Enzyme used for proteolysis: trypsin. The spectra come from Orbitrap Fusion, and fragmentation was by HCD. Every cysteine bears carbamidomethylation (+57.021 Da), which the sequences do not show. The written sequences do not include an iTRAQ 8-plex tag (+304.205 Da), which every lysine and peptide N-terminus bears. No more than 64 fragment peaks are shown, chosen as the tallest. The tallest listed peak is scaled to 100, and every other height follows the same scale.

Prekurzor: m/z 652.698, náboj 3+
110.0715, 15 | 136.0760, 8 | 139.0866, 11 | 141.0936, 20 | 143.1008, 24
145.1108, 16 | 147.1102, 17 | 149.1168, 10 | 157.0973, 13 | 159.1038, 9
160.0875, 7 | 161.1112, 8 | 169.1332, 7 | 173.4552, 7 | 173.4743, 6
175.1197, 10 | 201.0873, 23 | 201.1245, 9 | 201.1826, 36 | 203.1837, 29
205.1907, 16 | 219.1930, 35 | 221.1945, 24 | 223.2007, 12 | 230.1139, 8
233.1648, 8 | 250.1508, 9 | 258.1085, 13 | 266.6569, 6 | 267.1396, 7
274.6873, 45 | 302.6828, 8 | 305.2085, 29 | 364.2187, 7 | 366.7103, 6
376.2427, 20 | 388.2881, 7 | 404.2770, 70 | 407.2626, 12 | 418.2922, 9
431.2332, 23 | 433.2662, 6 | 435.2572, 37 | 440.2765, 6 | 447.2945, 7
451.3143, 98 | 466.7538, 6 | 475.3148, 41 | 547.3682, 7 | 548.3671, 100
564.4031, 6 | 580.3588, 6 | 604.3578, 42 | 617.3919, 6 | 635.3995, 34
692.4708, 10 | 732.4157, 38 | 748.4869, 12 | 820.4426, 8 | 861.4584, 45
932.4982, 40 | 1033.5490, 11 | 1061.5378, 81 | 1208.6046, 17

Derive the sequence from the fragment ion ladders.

Taking the precursor at m/z 652.698 with its charge of 3+, we get a neutral mass of 1955.072 Da.

Here is the y series, read from the C-terminus and starting from water plus a proton (19.018):
y1 451.3143: +432.2965 = K(+304.21)
y2 548.3671: +97.0528 = P
y3 635.3995: +87.0324 = S
y4 748.4869: +113.0874 = L/I
Whole peptide (MH+) minus the last y ion: 1207.59 = a gap that this step does not resolve

Starting from a proton (1.007), the b series reads from the N-terminus:
b1 404.2770: +403.2697 = V with the terminal +304.21
b2 475.3148: +71.0378 = A
b3 604.3578: +129.0430 = E
b4 732.4157: +128.0579 = Q
b5 861.4584: +129.0427 = E
b6 932.4982: +71.0398 = A
b7 1061.5378: +129.0396 = E
b8 1208.6046: +147.0668 = F

The peptide assignment is VAEQEAEFLSPK, for which the calculated mass is 1955.083 Da. The mass differences alone cannot distinguish L from I.

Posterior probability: 0.99
Peaks accounted for: int. AE at 201.0873; int. LS at 201.1245; int. EQ-CO at 230.1139; int. EQ at 258.1085; y2²⁺ at 274.6873; tag ion at 305.2085; b1 at 404.2770; y1 at 451.3143; b2 at 475.3148; y2 at 548.3671; b3 at 604.3578; y3-H2O at 617.3919; y3 at 635.3995; b4 at 732.4157; y4 at 748.4869; b5 at 861.4584; b6 at 932.4982; b7 at 1061.5378; b8 at 1208.6046